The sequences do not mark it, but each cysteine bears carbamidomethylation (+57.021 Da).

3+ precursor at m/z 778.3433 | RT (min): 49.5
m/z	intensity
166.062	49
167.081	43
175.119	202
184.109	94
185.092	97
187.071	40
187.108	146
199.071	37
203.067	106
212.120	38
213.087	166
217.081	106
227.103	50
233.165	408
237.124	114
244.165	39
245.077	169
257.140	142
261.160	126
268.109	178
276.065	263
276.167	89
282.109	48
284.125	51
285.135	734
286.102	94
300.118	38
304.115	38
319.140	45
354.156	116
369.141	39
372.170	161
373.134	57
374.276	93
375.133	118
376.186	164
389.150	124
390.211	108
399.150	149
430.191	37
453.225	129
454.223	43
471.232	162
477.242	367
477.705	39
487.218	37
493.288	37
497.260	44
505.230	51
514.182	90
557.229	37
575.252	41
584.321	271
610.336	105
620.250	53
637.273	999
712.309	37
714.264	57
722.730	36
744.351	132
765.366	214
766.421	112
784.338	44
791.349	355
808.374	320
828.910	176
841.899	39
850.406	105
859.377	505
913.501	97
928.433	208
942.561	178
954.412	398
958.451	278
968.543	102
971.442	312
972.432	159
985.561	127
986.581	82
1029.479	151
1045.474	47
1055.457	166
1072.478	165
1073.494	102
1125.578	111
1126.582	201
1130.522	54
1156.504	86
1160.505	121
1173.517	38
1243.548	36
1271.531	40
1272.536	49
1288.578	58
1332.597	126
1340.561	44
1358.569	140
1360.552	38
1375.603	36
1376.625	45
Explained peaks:
175.119: y1 +R
276.167: y2 +T
390.211: y3 +N
477.242: y4 +S
637.273: y5 +C
319.140: y5^2
808.374: y6 +K(carb)
971.442: y7 +Y
1072.478: y8 +T
1288.578: y10 +DT
1375.603: y11 +S
285.135: b2 +FH
372.170: b3 +S
471.232: b4 +V
584.321: b5 +I
744.351: b6 +C
859.377: b7 +D
430.191: b7^2
958.451: b8 +V
1045.474: b9 +S
1160.505: b10 +D
620.250: y5-NH3
791.349: y6-NH3
954.412: y7-NH3
477.705: y7-NH3^2
1055.457: y8-NH3
1156.504: y9-NH3
1271.531: y10-NH3
1358.569: y11-NH3
354.156: b3-H2O
453.225: b4-H2O
1243.548: b11-H2O
257.140: a2
187.108: internal-SV
199.071: internal-DT-H2O
203.067: internal-SD
217.081: internal-DT
276.065: internal-CD
286.102: internal-SDT-H2O
304.115: internal-SDT
375.133: internal-CDV
389.150: internal-ICD
1272.536: y10-NH3+i
Plausible peptides: {"FHSVICDVSDTTYK(carb)CSNTR": "90%"}
Mods: carbamylation on K14; Precursor mass error: -5.6 ppm; Intensity explained: 59%; Neutral mass: 2332.008 Da

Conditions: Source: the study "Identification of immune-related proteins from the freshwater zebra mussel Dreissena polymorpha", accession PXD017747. The analysed material came from Dreissena polymorpha. The protease here was trypsin. Instrument: Q Exactive HF.